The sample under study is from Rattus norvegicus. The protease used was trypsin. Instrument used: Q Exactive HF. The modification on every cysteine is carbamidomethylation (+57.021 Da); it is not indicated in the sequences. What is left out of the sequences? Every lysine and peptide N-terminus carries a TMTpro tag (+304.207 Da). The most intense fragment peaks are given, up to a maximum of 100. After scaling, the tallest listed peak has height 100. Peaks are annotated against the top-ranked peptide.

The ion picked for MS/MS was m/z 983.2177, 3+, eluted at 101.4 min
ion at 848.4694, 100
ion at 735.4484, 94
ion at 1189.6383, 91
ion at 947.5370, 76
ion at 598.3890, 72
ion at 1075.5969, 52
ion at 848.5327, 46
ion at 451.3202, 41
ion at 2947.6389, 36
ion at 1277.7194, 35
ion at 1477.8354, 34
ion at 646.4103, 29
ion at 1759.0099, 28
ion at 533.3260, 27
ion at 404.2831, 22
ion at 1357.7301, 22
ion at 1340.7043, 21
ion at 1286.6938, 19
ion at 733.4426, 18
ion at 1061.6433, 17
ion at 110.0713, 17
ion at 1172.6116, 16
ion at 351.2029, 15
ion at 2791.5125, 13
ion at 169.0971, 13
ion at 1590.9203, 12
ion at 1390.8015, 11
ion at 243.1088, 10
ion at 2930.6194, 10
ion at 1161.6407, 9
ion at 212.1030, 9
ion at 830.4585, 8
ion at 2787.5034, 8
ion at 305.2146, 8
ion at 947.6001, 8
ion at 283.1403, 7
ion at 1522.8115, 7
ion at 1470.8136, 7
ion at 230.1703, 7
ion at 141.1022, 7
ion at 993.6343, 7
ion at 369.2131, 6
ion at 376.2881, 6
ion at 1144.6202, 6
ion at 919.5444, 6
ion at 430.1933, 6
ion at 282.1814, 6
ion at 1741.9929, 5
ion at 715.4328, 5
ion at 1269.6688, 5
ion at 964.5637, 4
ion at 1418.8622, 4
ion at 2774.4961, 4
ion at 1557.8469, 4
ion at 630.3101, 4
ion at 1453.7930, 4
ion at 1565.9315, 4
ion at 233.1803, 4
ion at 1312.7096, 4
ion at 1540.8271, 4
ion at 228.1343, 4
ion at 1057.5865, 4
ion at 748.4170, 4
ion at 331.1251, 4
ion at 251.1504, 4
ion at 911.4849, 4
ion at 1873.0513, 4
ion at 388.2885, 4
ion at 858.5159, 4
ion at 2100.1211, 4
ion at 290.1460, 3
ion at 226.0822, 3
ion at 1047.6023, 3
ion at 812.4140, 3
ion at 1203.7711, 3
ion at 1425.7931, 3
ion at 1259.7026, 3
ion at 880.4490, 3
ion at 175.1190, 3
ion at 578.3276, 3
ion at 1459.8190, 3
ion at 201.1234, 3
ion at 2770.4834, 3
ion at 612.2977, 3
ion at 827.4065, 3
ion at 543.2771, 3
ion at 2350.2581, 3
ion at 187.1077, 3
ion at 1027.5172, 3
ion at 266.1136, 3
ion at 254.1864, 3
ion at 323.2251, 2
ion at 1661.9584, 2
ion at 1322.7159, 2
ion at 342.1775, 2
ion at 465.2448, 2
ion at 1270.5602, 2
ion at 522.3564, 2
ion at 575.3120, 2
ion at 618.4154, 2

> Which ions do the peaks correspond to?
451.3202 y(1) | 598.3890 y(2) | 735.4484 y(3) | 848.5327 y(4) | 947.6001 y(5) | 1061.6433 y(6) | 1277.7194 y(8) | 1390.8015 y(9) | 1477.8354 y(10) | 1590.9203 y(11) | 1661.9584 y(12) | 1759.0099 y(13) | 1873.0513 y(14) | 404.2831 b(1) | 533.3260 b(2) | 646.4103 b(3) | 733.4426 b(4) | 848.4694 b(5) | 947.5370 b(6) | 1075.5969 b(7) | 1189.6383 b(8) | 1286.6938 b(9) | 1357.7301 b(10) | 1470.8136 b(11) | 1557.8469 b(12) | 2100.1211 b(17) | 2350.2581 b(19) | 1259.7026 y(8)-H2O | 1459.8190 y(10)-H2O | 1741.9929 y(13)-NH3 | 715.4328 b(4)-H2O | 830.4585 b(5)-H2O | 1057.5865 b(7)-H2O | 1172.6116 b(8)-NH3 | 1269.6688 b(9)-NH3 | 1340.7043 b(10)-NH3 | 1453.7930 b(11)-NH3 | 1540.8271 b(12)-NH3 | 376.2881 a(1) | 618.4154 a(3) | 919.5444 a(6) | 1047.6023 a(7) | 1161.6407 a(8) | 2947.6389 precursor | 141.1022 PA-CO internal | 169.0971 PA internal | 201.1234 LS internal | 212.1030 NP internal | 228.1343 VQ internal | 243.1088 QN internal | 251.1504 LH internal | 282.1814 PAI internal | 283.1403 NPA internal | 331.1251 SEN internal | 342.1775 VQN internal | 369.2131 PAIS internal | 430.1933 SDVQ internal | 110.0713 imm. H | 305.2146 intact tag

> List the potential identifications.
VELSDVQNPAISISENVLHFK, probability 99%

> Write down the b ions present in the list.
b1, b2, b3, b4, b5, b6, b7, b8, b9, b10, b11, b12, b17 and b19.

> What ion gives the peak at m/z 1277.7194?
m/z: 1277.7194 | Ion: y(8) | Description: the last 8 residues (SENVLHFK), charge 1+

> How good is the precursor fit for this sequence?
The error is 0.0 ppm, given a calculated m/z of 983.2177.

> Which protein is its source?
Very-long-chain (3R)-3-hydroxyacyl-CoA dehydratase (Hacd3, A6J5D7), residues 23 to 43.